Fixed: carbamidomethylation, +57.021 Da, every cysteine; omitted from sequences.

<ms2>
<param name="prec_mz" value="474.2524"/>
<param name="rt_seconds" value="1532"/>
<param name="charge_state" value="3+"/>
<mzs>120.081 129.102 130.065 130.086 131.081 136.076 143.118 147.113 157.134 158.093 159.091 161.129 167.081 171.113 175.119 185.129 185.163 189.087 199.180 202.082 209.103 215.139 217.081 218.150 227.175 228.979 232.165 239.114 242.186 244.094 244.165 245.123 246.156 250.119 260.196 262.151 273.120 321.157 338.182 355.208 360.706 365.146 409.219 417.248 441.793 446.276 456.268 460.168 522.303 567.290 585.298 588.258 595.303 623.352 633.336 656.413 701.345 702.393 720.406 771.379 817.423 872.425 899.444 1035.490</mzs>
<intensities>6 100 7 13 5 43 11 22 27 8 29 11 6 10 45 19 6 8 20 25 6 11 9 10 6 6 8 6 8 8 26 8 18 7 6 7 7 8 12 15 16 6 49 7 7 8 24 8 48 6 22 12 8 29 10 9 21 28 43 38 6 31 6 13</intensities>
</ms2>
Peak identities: 175.12 [y1+], 338.18 [y2+], 409.22 [y3+], 522.30 [y4+], 623.35 [y5+], 720.41 [y6+], 360.71 [y6++], 242.19 [b2+], 701.35 [b6+], 899.44 [b8+], 158.09 [y1-NH3+], 321.16 [y2-NH3+], 702.39 [y6-H2O+], 817.42 [y7-H2O+], 460.17 [int. SEQD], 136.08 [imm. Y]
What it could be:
1. IKSEQDPTLAYR | high
PTMs: none | Molecular formula: C62H101N17O21 | Calculated monoisotopic mass: 1419.7358 Da | Precursor error: -0.3 ppm | Observed mass: 1419.735 Da

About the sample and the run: The sample: organism: Metallosphaera javensis and Candidatus Micrarchaeota ARM-1; material: whole cells; treatment: co-culture with symbiont ARM-1. Peptides were generated by digestion with trypsin. The peptide ions were fragmented by HCD; the mass spectrometer was Orbitrap Exploris 480.